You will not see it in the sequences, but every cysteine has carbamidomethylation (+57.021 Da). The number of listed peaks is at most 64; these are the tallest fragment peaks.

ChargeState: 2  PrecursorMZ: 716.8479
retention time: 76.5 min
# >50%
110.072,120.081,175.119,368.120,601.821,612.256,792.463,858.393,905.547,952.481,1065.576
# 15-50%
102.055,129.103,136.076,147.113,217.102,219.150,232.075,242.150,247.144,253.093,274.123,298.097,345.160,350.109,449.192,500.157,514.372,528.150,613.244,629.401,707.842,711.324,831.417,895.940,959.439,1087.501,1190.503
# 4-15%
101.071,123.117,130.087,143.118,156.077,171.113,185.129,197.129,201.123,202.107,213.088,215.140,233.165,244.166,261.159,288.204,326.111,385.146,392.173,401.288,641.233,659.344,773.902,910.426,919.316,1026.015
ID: DDHCLYDLLIR (prob. 0.99)
Mods: only the fixed ones; Calculated monoisotopic mass: 1431.6816 Da; Bonds covered: 9 of 10; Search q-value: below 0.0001; Taxon: Ectocarpus siliculosus; Measured neutral mass: 1431.681 Da
Identified fragments: 110.072 = Imm-H; 136.076 = Imm-Y; 175.119 = y1; 253.093 = int(DH); 274.123 = int(CL); 288.204 = y2; 298.097 = int(HC); 350.109 = b3-H2O; 368.120 = b3; 401.288 = y3; 500.157 = a4; 514.372 = y4; 528.150 = b4; 601.821 = y9(2+); 613.244 = a5; 629.401 = y5; 641.233 = b5; 707.842 = precursor-H2O(2+); 792.463 = y6; 905.547 = y7; 1065.576 = y8

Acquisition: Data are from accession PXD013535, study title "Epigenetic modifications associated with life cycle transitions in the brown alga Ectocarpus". Organism(s): Ectocarpus siliculosus. Recorded for this sample: strain: Ec32; material: histones from isolated nuclei; extract: acid-extracted histones, SDS-PAGE gel band, protease digest. Proteolysis: trypsin. The spectra come from Q Exactive HF-X, and fragmentation was by HCD.